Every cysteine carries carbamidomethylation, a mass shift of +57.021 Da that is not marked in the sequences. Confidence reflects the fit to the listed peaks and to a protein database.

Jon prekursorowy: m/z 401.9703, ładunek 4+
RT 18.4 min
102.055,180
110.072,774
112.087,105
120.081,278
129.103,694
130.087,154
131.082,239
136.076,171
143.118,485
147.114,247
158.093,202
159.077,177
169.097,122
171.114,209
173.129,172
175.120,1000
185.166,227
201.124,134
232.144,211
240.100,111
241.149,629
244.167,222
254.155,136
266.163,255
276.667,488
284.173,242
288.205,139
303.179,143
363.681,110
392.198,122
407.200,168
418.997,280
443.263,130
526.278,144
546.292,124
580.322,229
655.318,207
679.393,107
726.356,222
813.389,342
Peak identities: 147.114 y1+ +K, 284.173 y2+ +H, 526.278 y4+ +QN, 655.318 y5+ +E, 726.356 y6+ +A, 363.681 y6++, 813.389 y7+ +S, 407.200 y7++, 266.163 b2+ +HK, 580.322 b6+, 679.393 b7+ +V, 129.103 y1-H2O+, 130.087 y1-NH3+, 102.055 immonium E, 110.072 immonium H
Interpretation: HKGSVAVLSAEQNHK
ID confidence: very high
Not ruled out: none
Calculated mass: 1603.8431 Da
Explained intensity: 39%
Cleavages seen: 9 of 14
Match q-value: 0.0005
Organism: Homo sapiens

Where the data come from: The analysed material came from Homo sapiens. Nuclear and cytoplasmic fractionation of HEK293T cells with a commercial kit; anti-SFPQ immunoprecipitation with protein G magnetic beads, elution by boiling in SDS buffer; LC-MS/MS on LTQ Orbitrap Elite. Recorded for this sample: strain: HEK293T; material: cytoplasmic fraction; extract: anti-SFPQ immunoprecipitation. Peptides were generated by digestion with trypsin. Recorded with HCD fragmentation (instrument: LTQ Orbitrap Elite).